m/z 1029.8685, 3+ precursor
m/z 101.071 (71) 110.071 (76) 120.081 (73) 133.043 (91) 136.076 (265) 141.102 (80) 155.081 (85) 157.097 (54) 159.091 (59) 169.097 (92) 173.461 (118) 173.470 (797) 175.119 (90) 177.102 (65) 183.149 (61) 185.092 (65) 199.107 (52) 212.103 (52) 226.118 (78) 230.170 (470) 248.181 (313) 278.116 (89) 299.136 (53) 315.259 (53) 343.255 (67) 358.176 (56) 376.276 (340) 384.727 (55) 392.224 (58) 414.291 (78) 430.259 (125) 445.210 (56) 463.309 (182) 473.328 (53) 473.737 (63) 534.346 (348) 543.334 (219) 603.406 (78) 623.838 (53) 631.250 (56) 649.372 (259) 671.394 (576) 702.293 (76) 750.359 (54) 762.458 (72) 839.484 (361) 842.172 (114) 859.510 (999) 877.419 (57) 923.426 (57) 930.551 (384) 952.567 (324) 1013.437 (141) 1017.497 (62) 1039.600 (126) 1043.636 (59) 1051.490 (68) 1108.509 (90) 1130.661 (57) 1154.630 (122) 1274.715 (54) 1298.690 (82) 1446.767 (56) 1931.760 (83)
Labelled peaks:
101.071  immonium Q
141.102  PA-CO internal
169.097  PA internal
226.118  QP internal
230.170  cleaved tag
315.259  a1
343.255  b1
376.276  y1
414.291  b2
430.259  y6++
463.309  y2
534.346  y3
543.334  b3
649.372  y4
671.394  b4
762.458  y5
839.484  b6
859.510  y6
930.551  y7
952.567  b7
1039.600  b8
1043.636  y8
1130.661  y9
1154.630  b9
1274.715  y11
1298.690  b11
1446.767  y13
Interpretation: [+229.1629]-IAEQPALSN[+0.9840]GSANGTGN[+0.9840]GSSLAPLDASK[+229.1629]
ID confidence: fairly confident, 85%
Next best: [+229.1629]-IAEQPALSN[+0.9840]GSAN[+0.9840]GTGNGSSLAPLDASK[+229.1629] - doubtful, 10%
The site of the modification is ambiguous.
Mods: a TMT 6/10/11-plex tag on the N-terminus, deamidation on N9, deamidation on N17 and a TMT 6/10/11-plex tag on K28
Molecular formula: C124[13C]8H217N33[15N]2O49
Error: +2.0 ppm
Matched intensity: 60%
Bonds covered: 20 of 27
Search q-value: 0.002
Taxon: Chaetomium thermophilum
Precursor neutral mass: 3086.584 Da

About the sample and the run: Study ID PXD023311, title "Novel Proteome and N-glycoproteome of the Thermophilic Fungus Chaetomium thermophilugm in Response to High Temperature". Organism of origin: Thermochaetoides thermophila. Sample conditions: strain: CGMCC 3.17990; material: mycelium; medium: CCM medium; time: 3 days growth; temperature: 30, 50 and 55 °C mixed in one TMT set; fraction: 4. Peptides were generated by digestion with trypsin. How were the spectra acquired? On Q Exactive Plus, using HCD.